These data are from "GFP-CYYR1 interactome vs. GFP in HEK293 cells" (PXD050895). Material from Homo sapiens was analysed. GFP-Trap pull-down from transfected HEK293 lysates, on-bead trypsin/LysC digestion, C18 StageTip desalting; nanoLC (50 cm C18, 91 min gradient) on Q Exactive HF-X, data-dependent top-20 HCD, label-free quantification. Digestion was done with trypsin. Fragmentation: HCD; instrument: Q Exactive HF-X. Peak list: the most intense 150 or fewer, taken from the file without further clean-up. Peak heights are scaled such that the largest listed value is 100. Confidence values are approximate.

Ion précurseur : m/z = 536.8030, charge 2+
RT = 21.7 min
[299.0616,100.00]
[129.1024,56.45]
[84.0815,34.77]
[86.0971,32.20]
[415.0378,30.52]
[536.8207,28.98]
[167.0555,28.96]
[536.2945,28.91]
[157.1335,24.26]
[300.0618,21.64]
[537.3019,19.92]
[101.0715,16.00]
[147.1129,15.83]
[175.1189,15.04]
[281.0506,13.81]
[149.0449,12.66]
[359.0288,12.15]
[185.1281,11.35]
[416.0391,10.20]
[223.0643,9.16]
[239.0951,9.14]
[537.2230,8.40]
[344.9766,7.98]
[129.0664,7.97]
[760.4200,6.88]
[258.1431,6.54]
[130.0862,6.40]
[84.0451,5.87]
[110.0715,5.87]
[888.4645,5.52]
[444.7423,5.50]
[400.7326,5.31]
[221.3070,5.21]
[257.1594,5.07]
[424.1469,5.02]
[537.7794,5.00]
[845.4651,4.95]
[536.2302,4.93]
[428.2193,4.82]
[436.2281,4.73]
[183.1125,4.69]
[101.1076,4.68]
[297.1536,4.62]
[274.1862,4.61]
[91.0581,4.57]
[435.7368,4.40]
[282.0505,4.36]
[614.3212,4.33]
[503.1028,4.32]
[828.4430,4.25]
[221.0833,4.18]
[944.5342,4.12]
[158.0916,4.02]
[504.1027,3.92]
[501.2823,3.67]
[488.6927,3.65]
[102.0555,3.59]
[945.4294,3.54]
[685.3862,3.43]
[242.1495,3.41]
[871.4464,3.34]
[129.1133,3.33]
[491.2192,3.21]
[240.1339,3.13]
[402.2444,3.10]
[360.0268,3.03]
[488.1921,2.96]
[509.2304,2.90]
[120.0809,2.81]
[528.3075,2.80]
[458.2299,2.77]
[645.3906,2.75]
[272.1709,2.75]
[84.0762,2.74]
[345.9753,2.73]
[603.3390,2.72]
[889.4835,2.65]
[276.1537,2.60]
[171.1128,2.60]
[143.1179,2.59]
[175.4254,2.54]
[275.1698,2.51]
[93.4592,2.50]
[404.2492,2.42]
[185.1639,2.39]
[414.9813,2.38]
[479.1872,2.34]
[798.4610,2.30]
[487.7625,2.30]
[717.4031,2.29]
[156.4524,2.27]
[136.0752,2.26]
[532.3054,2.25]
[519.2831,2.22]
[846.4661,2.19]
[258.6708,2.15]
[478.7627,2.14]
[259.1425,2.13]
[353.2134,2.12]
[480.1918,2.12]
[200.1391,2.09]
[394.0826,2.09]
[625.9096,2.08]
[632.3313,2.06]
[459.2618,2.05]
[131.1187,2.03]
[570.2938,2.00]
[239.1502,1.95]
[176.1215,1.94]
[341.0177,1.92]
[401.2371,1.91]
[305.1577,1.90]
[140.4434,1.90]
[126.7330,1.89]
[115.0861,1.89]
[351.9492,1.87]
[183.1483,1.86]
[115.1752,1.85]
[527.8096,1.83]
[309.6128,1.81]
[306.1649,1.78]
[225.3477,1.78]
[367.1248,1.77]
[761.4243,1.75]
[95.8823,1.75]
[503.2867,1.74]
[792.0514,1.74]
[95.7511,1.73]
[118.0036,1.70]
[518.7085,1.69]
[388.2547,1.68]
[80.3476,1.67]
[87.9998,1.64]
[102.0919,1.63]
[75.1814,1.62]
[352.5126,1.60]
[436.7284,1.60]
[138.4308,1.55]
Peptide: ALQDIQKEK [0.99]
Modifications: none; Molecular formula: C46H81N13O16; Monoisotopic mass: 1071.5924 Da; Mass error: -0.9 ppm; Explained intensity: 30%; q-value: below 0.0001; Protein: Early endosome antigen 1 (EEA1, Q15075); Residues: 1104-1112; Taxon: Homo sapiens; Neutral mass: 1071.591 Da; Residues whose order the peaks leave open: none
Explained peaks: 147.1129 = y(1) +K; 276.1537 = y(2) +E; 404.2492 = y(3) +K; 532.3054 = y(4) +Q; 645.3906 = y(5) +I; 760.4200 = y(6) +D; 888.4645 = y(7) +Q; 444.7423 = y(7)(2+); 501.2823 = y(8)(2+) +L; 185.1281 = b(2) +AL; 428.2193 = b(4) +QD; 129.1024 = y(1)-H2O; 130.0862 = y(1)-NH3; 258.1431 = y(2)-H2O; 871.4464 = y(7)-NH3; 435.7368 = y(7)-H2O(2+); 436.2281 = y(7)-NH3(2+); 157.1335 = a(2); 84.0451 = imm(E-H2O); 84.0815 = imm(K-NH3); 86.0971 = imm(L/I); 101.0715 = imm(Q); 101.1076 = imm(K); 102.0555 = imm(E); 436.7284 = y(7)-NH3(2+) M+1; 761.4243 = y(6) M+1
Another precursor seems to contribute: KVQTEVLQK (2+), giving 275.1698 = y(2); 388.2547 = y(3); 685.3862 = b(6); 845.4651 = y(7); 944.5342 = y(8)